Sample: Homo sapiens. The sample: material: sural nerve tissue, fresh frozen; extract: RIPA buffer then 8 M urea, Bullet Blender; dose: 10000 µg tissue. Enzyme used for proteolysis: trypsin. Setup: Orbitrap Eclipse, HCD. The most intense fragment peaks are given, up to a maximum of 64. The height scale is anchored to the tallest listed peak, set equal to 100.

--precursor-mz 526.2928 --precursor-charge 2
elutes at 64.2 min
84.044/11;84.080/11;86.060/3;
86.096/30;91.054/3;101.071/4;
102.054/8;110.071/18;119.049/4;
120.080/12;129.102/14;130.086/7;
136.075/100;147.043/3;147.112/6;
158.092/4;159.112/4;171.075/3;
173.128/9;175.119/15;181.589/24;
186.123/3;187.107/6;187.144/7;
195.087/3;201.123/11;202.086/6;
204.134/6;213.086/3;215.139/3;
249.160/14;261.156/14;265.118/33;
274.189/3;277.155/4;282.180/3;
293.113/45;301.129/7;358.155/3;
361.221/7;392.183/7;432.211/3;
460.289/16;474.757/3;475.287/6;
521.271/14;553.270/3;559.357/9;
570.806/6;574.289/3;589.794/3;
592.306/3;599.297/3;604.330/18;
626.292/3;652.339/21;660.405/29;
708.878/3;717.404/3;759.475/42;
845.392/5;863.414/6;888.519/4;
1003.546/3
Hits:
  YEVTVVSVR [99%]
Mods: none
Calculated mass: 1050.5710 Da
Bonds covered: 8 of 8
Protein: Tenascin-X (TNXB, P22105)
Organism: Homo sapiens
Order taken from the database: none
Peak identities: 175.12 y1+ | 274.19 y2+ | 361.22 y3+ | 460.29 y4+ | 559.36 y5+ | 660.41 y6+ | 759.48 y7+ | 888.52 y8+ | 293.11 b2+ | 392.18 b3+ | 158.09 y1-NH3+ | 574.29 b5-H2O+ | 265.12 a2+ | 159.11 internal VS-CO | 173.13 internal VT-CO | 187.11 internal VS | 201.12 internal VT | 84.04 immonium E-H2O | 102.05 immonium E | 136.08 immonium Y